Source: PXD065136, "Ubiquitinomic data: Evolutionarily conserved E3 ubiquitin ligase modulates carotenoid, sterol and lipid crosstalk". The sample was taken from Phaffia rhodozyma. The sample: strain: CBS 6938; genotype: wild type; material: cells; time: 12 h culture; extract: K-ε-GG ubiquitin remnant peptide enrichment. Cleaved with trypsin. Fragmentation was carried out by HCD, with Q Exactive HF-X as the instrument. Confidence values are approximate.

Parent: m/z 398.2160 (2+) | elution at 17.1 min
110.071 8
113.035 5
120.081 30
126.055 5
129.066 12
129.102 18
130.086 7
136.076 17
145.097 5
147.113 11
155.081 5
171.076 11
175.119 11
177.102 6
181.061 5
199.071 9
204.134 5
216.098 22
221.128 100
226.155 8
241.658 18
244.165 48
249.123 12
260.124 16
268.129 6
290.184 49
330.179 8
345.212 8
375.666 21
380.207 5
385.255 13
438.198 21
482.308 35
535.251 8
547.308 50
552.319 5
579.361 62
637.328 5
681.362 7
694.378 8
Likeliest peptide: TFTTTPK - 0.99
Modified residues: none
Precursor error: +0.0 ppm
Source protein: Transcription initiation factor TFIID, subunit TAF12 (Also component of histone acetyltransferase SAGA) (A0A0F7SX55)
Residues: 201-207
Protein's organism: Phaffia rhodozyma
Assigned peaks:
110.071 8 n/a
113.035 5 n/a
120.081 30 imm(F)
126.055 5 n/a
129.066 12 n/a
129.102 18 y1-H2O
130.086 7 y1-NH3
136.076 17 n/a
145.097 5 n/a
147.113 11 y1
155.081 5 n/a
171.076 11 n/a
175.119 11 n/a
177.102 6 n/a
181.061 5 n/a
199.071 9 n/a
204.134 5 n/a
216.098 22 n/a
221.128 100 a2
226.155 8 y2-H2O
241.658 18 n/a
244.165 48 y2
249.123 12 b2
260.124 16 n/a
268.129 6 n/a
290.184 49 n/a
330.179 8 n/a
345.212 8 y3
375.666 21 n/a
380.207 5 n/a
385.255 13 n/a
438.198 21 n/a
482.308 35 n/a
535.251 8 n/a
547.308 50 y5
552.319 5 n/a
579.361 62 n/a
637.328 5 n/a
681.362 7 n/a
694.378 8 y6